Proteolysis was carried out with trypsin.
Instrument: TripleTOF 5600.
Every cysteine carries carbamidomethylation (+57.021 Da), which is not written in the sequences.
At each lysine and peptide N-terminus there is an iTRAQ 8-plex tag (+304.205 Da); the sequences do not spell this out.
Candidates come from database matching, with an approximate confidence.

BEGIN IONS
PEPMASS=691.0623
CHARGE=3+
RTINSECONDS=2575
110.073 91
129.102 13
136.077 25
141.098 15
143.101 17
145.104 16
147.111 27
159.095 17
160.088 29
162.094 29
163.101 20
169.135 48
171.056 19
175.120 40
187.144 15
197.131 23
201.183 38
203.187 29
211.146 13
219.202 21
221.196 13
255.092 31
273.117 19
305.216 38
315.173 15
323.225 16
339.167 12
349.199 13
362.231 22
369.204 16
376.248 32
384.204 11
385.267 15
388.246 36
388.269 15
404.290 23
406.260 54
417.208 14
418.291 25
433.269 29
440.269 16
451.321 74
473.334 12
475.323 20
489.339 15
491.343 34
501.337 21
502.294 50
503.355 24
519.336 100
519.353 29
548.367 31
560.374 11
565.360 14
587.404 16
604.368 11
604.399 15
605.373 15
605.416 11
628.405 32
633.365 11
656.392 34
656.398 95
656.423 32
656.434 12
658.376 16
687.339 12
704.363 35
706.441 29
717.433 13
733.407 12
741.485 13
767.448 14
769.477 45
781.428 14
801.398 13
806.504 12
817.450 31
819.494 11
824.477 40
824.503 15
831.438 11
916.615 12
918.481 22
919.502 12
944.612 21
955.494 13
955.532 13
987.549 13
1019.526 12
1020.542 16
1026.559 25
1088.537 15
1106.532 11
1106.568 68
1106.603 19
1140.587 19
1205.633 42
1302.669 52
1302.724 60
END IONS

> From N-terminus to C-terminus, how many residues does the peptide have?
A total of 16 residues.

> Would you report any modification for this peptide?
No, nothing to report.

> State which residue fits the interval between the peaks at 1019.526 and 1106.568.
The peaks are 87.042 apart, matching serine (S) with residue mass 87.032.

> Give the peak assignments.
110.073 = imm(H); 175.120 = y1; 273.117 = y2-NH3; 376.248 = b4-H2O^2; 406.260 = b1; 491.343 = a2; 501.337 = b2-H2O; 502.294 = y4; 519.336 = b2; 628.405 = a3; 656.398 = b3; 687.339 = y6-NH3; 704.363 = y6; 741.485 = a4; 769.477 = b4; 817.450 = y7; 918.481 = y8; 1019.526 = y9; 1088.537 = y10-H2O; 1106.568 = y10; 1205.633 = y11; 1302.669 = y12

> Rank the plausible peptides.
TLHLPVSTTLSDVLDR
Posterior probability: 99%
Other candidates: none found

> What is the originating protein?
Dual E2 ubiquitin-conjugating enzyme/E3 ubiquitin-protein ligase BIRC6 (Birc6, O88738), residues 3880 to 3895.

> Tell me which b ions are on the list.
b1, b2, b3 and b4.

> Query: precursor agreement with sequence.
The theoretical m/z is 691.0615, which gives an error of +1.1 ppm.

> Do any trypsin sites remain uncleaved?
Zero.